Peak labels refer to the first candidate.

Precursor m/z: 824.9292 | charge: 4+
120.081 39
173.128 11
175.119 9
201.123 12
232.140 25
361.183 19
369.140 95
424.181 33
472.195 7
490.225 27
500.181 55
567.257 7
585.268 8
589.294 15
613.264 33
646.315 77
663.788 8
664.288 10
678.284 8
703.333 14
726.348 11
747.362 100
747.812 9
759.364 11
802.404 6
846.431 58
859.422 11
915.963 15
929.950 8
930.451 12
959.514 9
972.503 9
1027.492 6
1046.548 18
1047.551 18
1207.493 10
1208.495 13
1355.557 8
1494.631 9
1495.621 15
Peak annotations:
759.364	y15++
859.422	y17++ +TV
915.963	y18++ +L
972.503	y19++ +I
585.268	b6
1027.492	b10
201.123	y2-NH3
567.257	b6-H2O
Call: LGDQGNLSELVNLILTVADGDRDGQVSLGEAK (60%); none of these (40%)

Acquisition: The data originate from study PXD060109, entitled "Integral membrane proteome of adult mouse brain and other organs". The sample was prepared from Mus musculus. The sample: genotype: wild type; material: kidney; extract: integral membrane fraction (carbonate-extracted); time: adult. The protein sample was treated with trypsin for digestion.